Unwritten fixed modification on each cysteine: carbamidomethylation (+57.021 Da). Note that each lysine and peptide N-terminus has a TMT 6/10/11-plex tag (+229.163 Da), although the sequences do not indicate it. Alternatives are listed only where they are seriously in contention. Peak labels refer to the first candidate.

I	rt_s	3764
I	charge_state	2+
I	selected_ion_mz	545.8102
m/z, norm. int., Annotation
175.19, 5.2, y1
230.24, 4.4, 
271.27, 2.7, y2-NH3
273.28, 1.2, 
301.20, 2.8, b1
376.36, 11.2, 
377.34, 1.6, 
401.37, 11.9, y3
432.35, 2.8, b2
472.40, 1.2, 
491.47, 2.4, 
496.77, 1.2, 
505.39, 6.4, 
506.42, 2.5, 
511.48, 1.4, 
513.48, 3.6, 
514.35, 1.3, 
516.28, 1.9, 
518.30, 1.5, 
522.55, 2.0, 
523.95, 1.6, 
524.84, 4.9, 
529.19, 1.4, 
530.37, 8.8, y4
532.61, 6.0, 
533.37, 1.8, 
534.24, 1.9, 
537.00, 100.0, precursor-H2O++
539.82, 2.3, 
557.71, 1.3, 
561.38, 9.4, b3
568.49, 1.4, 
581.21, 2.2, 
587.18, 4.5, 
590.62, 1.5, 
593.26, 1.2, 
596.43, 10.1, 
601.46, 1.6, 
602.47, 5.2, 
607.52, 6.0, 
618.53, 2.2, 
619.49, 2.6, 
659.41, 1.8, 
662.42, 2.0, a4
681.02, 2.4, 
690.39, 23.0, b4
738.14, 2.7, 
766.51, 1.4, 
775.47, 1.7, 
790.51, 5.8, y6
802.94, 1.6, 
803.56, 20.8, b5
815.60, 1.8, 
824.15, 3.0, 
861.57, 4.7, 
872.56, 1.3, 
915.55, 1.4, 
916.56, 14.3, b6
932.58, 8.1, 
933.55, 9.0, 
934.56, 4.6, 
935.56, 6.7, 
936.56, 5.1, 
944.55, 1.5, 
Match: AMEEILR
How sure: 99%
Mods: only the fixed ones; Elemental formula: C44[13C]4H84N11[15N]O14S; Monoisotopic mass: 1089.6055 Da; Explained intensity: 56%; Bond coverage: 6 of 6; Taxon: Homo sapiens; Measured neutral mass: 1089.606 Da; Stretches of unproven order: none

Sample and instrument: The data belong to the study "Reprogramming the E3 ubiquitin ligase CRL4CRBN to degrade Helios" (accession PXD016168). In terms of species, the sample is from Homo sapiens. Experimental condition: run type: fraction series; strain: Jurkat; material: cells; health: T-cell acute lymphoblastic leukemia cell line; time: 4 hours; tmt channels: vehicle (DMSO) x3, ALV1 1 µM, ALV2 1 µM; fraction: 11. Peptides were produced with trypsin as the protease. Instrument and fragmentation method: Orbitrap Fusion Lumos, CID. Low-resolution MS/MS; allow 0.5 m/z on fragment masses.